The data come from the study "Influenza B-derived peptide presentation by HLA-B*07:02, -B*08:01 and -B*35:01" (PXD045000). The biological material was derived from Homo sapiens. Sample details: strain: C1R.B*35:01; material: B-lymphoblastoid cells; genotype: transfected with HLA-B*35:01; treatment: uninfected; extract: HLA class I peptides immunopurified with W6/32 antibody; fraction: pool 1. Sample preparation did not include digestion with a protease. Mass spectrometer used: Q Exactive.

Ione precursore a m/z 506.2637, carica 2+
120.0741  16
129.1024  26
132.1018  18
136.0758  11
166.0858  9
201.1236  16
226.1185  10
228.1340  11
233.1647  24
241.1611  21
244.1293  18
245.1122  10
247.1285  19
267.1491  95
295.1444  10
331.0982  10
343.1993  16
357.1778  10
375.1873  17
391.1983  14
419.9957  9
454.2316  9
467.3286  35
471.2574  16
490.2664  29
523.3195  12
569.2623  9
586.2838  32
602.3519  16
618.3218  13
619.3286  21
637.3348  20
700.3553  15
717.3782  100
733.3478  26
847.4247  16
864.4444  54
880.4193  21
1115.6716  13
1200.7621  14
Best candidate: FFDKVQDL (0.99)
Mods: none | Calculated monoisotopic mass: 1010.5073 Da | Error: +5.5 ppm | Share of listed intensity explained: 62% | Cleavages seen: 6 of 7 | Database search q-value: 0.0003 | Precursor neutral mass: 1010.513 Da | Order not shown by the fragments: K4-V5
Interpreted peaks: 717.3782 (y6), 267.1491 (a2), 864.4444 (y7), 490.2664 (FDKV internal), 619.3286 (b5-18), 880.4193 (b7), 637.3348 (b5), 247.1285 (y2), 132.1018 (y1), 244.1293 (DK internal), 375.1873 (y3), 471.2574 (DKVQ internal), 343.1993 (DKV internal), 602.3519 (y5), 847.4247 (y7-17), 700.3553 (y6-17), 391.1983 (FDK internal), 228.1340 (VQ internal), 295.1444 (b2), 357.1778 (y3-18)